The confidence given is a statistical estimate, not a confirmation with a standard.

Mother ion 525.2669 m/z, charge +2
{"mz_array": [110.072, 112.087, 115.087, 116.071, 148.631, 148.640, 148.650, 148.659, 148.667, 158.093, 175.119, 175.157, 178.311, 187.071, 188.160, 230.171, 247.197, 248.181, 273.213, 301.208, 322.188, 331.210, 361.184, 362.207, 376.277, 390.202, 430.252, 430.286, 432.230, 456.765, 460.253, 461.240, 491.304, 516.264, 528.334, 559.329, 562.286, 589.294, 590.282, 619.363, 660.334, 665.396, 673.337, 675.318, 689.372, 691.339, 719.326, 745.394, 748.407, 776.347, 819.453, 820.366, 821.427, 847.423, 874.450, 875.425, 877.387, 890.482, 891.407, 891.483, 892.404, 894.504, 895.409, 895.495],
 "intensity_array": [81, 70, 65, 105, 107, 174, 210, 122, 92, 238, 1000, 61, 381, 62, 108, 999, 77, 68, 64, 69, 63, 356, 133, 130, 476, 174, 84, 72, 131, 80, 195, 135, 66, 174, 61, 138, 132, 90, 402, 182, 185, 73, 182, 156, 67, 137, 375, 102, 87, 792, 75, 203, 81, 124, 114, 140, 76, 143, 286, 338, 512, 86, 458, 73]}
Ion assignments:
immonium R-NH3 112.087
y1-NH3 158.093
y1 175.119
intact tag 230.171
y3 331.210
a1 362.207
b1 390.202
y4 460.253
b2 461.240
p-H2O 2+ 516.264
a3 562.286
y5 589.294
b3 590.282
y6 660.334
b4 719.326
b5 776.347
Peptide call: (+229.16)-C(+57.02)AEEGVR (confidence 0.99)
PTMs: a TMT 6/10/11-plex tag on the N-terminus and carbamidomethylation on C1; Calculated mass: 1048.5174 Da; Share of listed intensity explained: 44%; Bonds covered: 6 of 6; Measured neutral mass: 1048.519 Da

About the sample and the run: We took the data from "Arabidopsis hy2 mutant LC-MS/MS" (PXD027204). Sample from Arabidopsis thaliana. Conditions of this sample: strain: Col-4; material: seedlings; genotype: wild type; medium: half-strength Murashige and Skoog, 1% sucrose, agar; fraction: 5. Cleaved with trypsin. Acquired on Orbitrap Fusion Lumos with HCD.